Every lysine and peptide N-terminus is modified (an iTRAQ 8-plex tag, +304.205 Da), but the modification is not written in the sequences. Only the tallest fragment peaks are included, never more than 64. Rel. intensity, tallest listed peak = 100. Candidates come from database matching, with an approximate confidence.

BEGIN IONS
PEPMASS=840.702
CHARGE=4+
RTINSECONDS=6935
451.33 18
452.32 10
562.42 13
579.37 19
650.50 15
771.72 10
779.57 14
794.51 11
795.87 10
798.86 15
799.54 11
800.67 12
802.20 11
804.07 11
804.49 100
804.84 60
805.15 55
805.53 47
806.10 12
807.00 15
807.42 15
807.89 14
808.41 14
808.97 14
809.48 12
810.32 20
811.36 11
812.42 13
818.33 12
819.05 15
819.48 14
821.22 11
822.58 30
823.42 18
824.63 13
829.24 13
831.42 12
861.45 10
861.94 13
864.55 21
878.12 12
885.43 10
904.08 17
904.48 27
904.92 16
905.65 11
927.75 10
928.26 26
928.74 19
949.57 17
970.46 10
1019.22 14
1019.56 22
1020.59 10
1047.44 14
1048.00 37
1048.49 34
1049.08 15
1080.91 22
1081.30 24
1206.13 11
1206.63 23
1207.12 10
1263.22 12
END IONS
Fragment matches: 451.33 = y1, 579.37 = y2, 650.50 = y3, 779.57 = y4, 949.57 = y6, 807.00 = b9^2, 864.55 = b10^2, 1206.63 = b17^2, 819.48 = y5-17, 1048.49 = y7 or b7-17
Assignment: N(deam)GFIQSLKDDPSQSANVLGEAQK
Estimated confidence: 75%
Also possible: NGFIQ(deam)SLKDDPSQSANVLGEAQK 10%
Protein match: Immunoglobulin G-binding protein A (spa, P38507)
Position in protein: 62-84
Taxon: Staphylococcus aureus
Neutral mass: 3358.779 Da

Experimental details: The sample material stems from Mus musculus. The sample: strain: Ht22; material: cells; extract: PI3K p85 immunoprecipitate; mixed channels: astrocyte conditioned media x3, cell-free media x3, blocking-peptide negative control. The enzyme used for digestion was trypsin. Note that the data were acquired on Orbitrap Fusion with CID fragmentation. Fragment masses are of low resolution, good to about 0.5 m/z.